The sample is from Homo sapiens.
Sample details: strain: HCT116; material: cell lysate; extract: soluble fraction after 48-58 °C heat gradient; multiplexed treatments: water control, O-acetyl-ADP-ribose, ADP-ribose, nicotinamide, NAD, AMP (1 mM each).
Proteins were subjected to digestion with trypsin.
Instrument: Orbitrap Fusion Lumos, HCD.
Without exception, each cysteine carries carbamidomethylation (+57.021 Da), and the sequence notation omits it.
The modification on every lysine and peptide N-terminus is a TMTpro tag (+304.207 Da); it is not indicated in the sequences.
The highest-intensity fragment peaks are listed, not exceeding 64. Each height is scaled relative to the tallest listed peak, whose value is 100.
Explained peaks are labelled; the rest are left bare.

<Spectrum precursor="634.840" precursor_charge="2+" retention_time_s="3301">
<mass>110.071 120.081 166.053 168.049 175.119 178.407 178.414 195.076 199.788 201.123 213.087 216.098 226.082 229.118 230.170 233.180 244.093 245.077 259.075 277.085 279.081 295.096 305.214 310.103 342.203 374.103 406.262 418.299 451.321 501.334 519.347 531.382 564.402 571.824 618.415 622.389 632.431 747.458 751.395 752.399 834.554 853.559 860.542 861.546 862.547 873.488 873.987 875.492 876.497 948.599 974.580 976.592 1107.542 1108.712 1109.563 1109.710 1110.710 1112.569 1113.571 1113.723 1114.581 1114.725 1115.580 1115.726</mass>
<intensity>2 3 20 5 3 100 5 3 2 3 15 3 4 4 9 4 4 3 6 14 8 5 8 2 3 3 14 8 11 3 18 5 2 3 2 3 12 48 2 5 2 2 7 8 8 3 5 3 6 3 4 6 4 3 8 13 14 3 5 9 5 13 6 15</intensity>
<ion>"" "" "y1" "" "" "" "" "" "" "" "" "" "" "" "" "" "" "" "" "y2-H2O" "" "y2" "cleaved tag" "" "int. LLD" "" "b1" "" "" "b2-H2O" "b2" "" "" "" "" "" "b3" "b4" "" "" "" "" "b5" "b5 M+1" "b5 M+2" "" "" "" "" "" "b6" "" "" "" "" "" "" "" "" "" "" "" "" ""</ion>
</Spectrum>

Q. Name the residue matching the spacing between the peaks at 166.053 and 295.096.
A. Between the peaks lies a gap of 129.043, matching glutamate (E), for which the residue mass is 129.043.

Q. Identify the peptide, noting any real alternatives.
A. TLLDLNEM[+15.9949] (0.99)

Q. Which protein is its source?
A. Isoform 2 of Tropomyosin alpha-3 chain (TPM3, P06753-2), residues 241 to 248.

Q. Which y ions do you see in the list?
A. y1 and y2.

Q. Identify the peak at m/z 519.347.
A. mz=519.347; ion=b2; description=the first 2 residues (TL), charge 1+

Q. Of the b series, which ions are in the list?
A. b1, b2, b3, b4, b5 and b6.